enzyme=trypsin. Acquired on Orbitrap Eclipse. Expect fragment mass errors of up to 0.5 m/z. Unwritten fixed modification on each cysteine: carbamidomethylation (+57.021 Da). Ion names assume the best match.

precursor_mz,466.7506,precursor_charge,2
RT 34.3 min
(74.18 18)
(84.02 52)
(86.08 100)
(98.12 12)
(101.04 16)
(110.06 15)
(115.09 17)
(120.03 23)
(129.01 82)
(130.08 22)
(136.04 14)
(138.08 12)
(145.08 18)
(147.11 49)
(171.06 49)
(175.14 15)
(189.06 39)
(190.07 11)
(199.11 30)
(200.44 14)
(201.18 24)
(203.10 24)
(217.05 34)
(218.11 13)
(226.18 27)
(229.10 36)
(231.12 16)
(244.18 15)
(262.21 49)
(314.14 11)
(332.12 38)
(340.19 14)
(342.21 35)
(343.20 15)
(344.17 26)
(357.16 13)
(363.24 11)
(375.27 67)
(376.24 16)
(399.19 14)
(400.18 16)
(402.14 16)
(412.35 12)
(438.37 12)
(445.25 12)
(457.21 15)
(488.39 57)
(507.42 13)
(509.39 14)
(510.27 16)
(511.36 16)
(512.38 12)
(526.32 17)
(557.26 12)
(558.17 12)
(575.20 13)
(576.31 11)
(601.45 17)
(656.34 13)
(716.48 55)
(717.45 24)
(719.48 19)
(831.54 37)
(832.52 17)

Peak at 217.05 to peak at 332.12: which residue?
For a gap of 115.07, the match is aspartate (D), with residue mass 115.03.

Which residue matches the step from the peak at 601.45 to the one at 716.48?
The gap is 115.03, which matches aspartate (D), residue mass 115.03.

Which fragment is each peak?
74.18 a1 | 86.08 imm L/I | 147.11 y1 | 189.06 a2 | 199.11 b2-18 | 217.05 b2 | 244.18 y2-18 | 262.21 y2 | 314.14 b3-18 | 332.12 b3 | 375.27 y3 | 376.24 y3 isotope | 445.25 b4 | 488.39 y4 | 601.45 y5 | 716.48 y6 | 717.45 y6 isotope | 831.54 y7 | 832.52 y7 isotope

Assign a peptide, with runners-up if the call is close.
#1 TDDIILDK 99%

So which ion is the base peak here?
Peak at m/z 86.08, assigned imm L/I: the immonium ion of leucine or isoleucine.